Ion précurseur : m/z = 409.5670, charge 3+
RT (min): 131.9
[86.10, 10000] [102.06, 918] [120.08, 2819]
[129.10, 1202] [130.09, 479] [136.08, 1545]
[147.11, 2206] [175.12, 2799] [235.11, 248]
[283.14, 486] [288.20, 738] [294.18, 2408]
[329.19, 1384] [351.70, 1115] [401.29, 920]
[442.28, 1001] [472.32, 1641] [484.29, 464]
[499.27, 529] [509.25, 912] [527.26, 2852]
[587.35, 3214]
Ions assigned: y1 175.12 | y2 288.20 | y3 401.29 | y4 472.32 | y5 587.35 | y5++ 294.18 | b5 527.26 | b5-H2O 509.25 | immonium L/I 86.10 | immonium E 102.06
Putative IDs: {"GREPSIDALLR": "99%"}
Calculated monoisotopic mass: 1225.6779 Da; Mass error: +1.0 ppm; Intensity explained: 66%; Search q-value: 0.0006; Protein: oligopeptidase A (prlC, Q88RN3); Residues: 663-673; Protein's organism: Pseudomonas putida; Measured neutral mass: 1225.679 Da; Residues the ladder does not order: G1-S5

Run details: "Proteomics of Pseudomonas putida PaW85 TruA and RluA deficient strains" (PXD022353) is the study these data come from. Derived from Pseudomonas putida KT2440. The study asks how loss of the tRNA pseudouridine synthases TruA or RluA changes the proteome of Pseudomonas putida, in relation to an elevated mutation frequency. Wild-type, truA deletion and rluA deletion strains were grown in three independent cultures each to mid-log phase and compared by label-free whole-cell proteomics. Enzymatic digestion was performed using trypsin. Tandem mass spectra were obtained on LTQ Orbitrap XL.